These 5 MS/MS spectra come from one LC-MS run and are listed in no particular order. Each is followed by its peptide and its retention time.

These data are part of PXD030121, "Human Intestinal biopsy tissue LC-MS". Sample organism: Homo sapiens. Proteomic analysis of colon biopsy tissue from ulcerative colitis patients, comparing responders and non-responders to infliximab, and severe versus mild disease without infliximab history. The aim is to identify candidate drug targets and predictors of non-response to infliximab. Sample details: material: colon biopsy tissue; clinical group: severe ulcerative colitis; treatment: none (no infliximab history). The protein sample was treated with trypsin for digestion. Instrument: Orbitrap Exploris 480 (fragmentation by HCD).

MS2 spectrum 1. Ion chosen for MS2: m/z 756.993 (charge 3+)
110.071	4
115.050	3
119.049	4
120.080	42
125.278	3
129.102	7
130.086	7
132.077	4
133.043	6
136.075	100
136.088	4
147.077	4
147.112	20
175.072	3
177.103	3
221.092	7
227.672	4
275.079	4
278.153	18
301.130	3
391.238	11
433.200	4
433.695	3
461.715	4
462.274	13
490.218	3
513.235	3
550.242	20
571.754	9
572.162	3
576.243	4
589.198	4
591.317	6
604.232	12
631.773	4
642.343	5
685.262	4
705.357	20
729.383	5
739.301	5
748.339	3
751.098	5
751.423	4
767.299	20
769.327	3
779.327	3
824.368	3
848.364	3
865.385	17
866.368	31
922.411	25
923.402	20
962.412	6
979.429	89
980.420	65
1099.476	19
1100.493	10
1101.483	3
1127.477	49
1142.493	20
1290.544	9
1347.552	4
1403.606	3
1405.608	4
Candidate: SSEYHYVGGFYGGC(+57.02)NEALMK, probability 99%
Explained peaks: 147.112 = y(1), 278.153 = y(2), 391.238 = y(3), 462.274 = y(4), 591.317 = y(5), 705.357 = y(6), 865.385 = y(7), 433.200 = y(7) 2+, 922.411 = y(8), 461.715 = y(8) 2+, 979.429 = y(9), 490.218 = y(9) 2+, 1142.493 = y(10), 571.754 = y(10) 2+, 1403.606 = y(13), 175.072 = b(2), 604.232 = b(5), 767.299 = b(6), 866.368 = b(7), 433.695 = b(7) 2+, 923.402 = b(8), 980.420 = b(9), 1127.477 = b(10), 1290.544 = b(11), 1347.552 = b(12), 129.102 = y(1)-H2O, 130.086 = y(1)-NH3, 824.368 = y(15)-H2O 2+, 848.364 = b(7)-H2O, 962.412 = b(9)-H2O, 147.077 = a(2), 576.243 = a(5), 739.301 = a(6), 115.050 = int GG, 221.092 = int YG, 275.079 = int C(+57.02)N, 301.130 = int YH, 110.071 = immonium H, 120.080 = immonium F, 133.043 = immonium C(cam), 136.075 = immonium Y
RT (min): 45.6

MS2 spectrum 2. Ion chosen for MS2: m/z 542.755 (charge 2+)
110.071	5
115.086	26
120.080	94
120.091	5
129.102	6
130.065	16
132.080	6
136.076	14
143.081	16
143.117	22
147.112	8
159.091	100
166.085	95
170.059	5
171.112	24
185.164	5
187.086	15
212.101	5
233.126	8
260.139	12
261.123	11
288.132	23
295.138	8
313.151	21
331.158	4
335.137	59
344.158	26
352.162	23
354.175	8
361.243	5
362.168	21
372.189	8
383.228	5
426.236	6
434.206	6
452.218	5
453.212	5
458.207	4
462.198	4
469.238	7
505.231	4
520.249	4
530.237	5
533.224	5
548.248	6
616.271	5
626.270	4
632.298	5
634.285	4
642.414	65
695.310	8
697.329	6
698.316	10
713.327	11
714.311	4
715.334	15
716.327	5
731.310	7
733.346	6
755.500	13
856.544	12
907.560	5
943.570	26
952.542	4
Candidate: VASNPYTWF, probability 99%
Explained peaks: 166.085 = y(1), 352.162 = y(2), 453.212 = y(3), 616.271 = y(4), 713.327 = y(5), 171.112 = b(2), 372.189 = b(4), 469.238 = b(5), 632.298 = b(6), 733.346 = b(7), 695.310 = y(5)-H2O, 354.175 = b(4)-H2O, 452.218 = b(5)-NH3, 715.334 = b(7)-H2O, 716.327 = b(7)-NH3, 143.117 = a(2), 212.101 = int NP, 233.126 = int PY-CO, 260.139 = int TW-CO, 261.123 = int PY, 288.132 = int TW, 344.158 = int PYT-H2O, 362.168 = int PYT, 462.198 = int SNPY, 548.248 = int PYTW, 120.080 = immonium F, 136.076 = immonium Y, 159.091 = immonium W
RT (min): 76.6

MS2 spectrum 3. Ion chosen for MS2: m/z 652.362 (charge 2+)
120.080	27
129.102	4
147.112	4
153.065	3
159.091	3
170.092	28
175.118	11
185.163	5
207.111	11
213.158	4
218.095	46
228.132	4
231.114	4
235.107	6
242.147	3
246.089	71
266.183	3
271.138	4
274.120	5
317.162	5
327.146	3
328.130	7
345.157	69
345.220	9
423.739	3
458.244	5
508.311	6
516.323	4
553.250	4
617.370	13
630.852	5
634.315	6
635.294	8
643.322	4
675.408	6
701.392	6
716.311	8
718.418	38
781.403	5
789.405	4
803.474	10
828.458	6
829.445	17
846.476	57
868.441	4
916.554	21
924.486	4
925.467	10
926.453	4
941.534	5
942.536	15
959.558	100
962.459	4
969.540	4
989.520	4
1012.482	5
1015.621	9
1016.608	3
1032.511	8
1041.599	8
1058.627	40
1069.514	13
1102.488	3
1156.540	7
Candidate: NMVLQTTK(+43.01)GLR, probability 90%
Explained peaks: 175.118 = y(1), 345.220 = y(3), 516.323 = y(4), 617.370 = y(5), 718.418 = y(6), 846.476 = y(7), 423.739 = y(7) 2+, 959.558 = y(8), 1058.627 = y(9), 246.089 = b(2), 345.157 = b(3), 458.244 = b(4), 701.392 = y(6)-NH3, 828.458 = y(7)-H2O, 829.445 = y(7)-NH3, 942.536 = y(8)-NH3, 1041.599 = y(9)-NH3, 327.146 = b(3)-H2O, 328.130 = b(3)-NH3, 218.095 = a(2), 317.162 = a(3), 185.163 = int VL-CO, 213.158 = int VL, 231.114 = int MV, 242.147 = int LQ
RT (min): 36.0

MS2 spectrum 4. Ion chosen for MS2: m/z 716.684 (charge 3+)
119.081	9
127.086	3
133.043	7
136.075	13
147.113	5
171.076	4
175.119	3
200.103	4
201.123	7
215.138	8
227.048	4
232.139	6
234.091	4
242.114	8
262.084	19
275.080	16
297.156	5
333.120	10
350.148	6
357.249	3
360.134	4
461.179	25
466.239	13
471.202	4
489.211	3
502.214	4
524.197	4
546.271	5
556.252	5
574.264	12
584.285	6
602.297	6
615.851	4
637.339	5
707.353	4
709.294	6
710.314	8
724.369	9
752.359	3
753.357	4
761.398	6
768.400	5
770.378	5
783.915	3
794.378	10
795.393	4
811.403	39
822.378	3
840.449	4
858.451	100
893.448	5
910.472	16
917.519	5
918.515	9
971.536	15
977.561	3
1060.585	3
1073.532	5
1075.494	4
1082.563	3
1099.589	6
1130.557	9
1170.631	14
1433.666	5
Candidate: GGC(+57.02)ITLISSEGYVSSK(+43.01)YAGR, probability 90%
Explained peaks: 175.119 = y(1), 232.139 = y(2), 466.239 = y(4), 637.339 = y(5), 724.369 = y(6), 811.403 = y(7), 910.472 = y(8), 1073.532 = y(9), 1130.557 = y(10), 1433.666 = y(13), 275.080 = b(3), 489.211 = b(5), 602.297 = b(6), 1075.494 = b(11), 707.353 = y(6)-NH3, 794.378 = y(7)-NH3, 893.448 = y(8)-NH3, 471.202 = b(5)-H2O, 584.285 = b(6)-H2O, 133.043 = immonium C(cam), 136.075 = immonium Y
RT (min): 57.6

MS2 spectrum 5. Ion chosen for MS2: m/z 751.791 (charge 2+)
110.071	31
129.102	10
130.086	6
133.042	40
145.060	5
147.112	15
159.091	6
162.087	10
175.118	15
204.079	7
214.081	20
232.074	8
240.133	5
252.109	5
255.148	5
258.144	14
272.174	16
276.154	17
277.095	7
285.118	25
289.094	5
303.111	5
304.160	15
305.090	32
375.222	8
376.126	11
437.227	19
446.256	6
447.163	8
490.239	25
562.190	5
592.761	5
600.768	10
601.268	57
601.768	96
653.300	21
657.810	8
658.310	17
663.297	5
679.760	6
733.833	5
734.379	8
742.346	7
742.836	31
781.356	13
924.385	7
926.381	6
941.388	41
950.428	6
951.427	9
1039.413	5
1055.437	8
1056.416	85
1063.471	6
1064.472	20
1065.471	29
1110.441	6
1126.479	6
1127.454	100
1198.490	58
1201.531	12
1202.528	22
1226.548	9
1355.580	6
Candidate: SGC(+57.02)AADC(+57.02)QYWER, probability 99%
Explained peaks: 175.118 = y(1), 304.160 = y(2), 490.239 = y(3), 653.300 = y(4), 781.356 = y(5), 941.388 = y(6), 1056.416 = y(7), 1127.454 = y(8), 1198.490 = y(9), 679.760 = y(10) 2+, 145.060 = b(2), 305.090 = b(3), 376.126 = b(4), 447.163 = b(5), 562.190 = b(6), 277.095 = a(3), 204.079 = int C(+57.02)A-CO, 232.074 = int C(+57.02)A, 289.094 = int C(+57.02)Q, 303.111 = int C(+57.02)AA, 133.042 = immonium C(cam), 159.091 = immonium W
RT (min): 20.5